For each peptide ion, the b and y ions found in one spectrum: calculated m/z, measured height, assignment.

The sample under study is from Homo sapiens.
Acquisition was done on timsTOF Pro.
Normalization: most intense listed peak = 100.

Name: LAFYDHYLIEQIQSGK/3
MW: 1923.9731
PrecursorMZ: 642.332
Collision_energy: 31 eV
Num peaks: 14
291.166 47 y3
419.225 81 y4
532.309 40 y5
660.367 25 y6
715.867 91 y12^2
789.410 47 y7
870.933 71 y14^2
902.494 65 y8
906.452 100 y15^2
910.409 27 b7
1015.578 17 y9
1023.493 22 b8
1178.642 28 y10
1393.679 38 b11

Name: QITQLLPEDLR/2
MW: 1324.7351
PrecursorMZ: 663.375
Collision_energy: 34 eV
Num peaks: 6
288.203 68 y2
629.325 100 y5
742.409 58 y6
855.493 69 y7
983.552 44 y8
1084.600 66 y9

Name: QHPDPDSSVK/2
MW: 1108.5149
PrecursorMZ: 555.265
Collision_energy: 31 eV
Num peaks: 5
478.204 79 b4
535.272 56 y5
632.325 89 y6
747.352 100 y7
844.405 90 y8